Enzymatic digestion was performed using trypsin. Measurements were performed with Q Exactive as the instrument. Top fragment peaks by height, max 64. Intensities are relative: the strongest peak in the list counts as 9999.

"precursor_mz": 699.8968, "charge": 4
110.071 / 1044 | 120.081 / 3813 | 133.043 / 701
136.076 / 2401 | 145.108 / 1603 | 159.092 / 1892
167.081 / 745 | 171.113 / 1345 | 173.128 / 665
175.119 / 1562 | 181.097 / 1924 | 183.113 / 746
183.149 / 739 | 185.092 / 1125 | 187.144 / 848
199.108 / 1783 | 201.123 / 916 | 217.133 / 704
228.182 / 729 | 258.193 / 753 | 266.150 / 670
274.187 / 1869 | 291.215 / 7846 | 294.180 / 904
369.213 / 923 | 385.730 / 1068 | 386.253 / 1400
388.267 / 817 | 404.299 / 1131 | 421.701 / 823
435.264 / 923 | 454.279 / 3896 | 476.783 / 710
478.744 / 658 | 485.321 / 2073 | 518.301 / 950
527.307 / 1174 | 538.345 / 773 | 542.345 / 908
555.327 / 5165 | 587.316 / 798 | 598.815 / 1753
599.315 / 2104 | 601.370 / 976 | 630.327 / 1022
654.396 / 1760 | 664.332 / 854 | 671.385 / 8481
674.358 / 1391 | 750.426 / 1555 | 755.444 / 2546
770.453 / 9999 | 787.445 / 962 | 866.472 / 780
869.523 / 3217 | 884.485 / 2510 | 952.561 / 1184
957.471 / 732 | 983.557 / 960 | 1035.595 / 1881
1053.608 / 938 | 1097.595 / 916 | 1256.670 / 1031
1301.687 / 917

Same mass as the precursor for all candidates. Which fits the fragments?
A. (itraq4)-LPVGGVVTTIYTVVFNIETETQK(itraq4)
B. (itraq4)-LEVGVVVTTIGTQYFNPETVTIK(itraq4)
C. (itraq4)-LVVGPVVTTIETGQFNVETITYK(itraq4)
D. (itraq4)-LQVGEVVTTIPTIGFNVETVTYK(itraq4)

Option D.

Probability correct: 99%
Fragment assignments:
mz,ion
770.45,b6
671.39,b5
291.22,y1
555.33,y3
454.28,y2
120.08,F immonium
869.52,b7
755.44,y5
884.49,y6
136.08,Y immonium
485.32,b3
181.10,internal PT-H2O
274.19,y1-NH3
199.11,internal PT
654.40,y4
145.11,tag ion
386.25,b2
171.11,internal IG
952.56,b8-H2O
630.33,internal PTIGFN
983.56,y7
1053.61,b9-H2O
369.21,internal PTIG
1301.69,y10
201.12,internal VT
1097.60,y8
542.35,b4
866.47,y6-H2O
258.19,b1
183.11,internal VT-H2O
173.13,internal VT-CO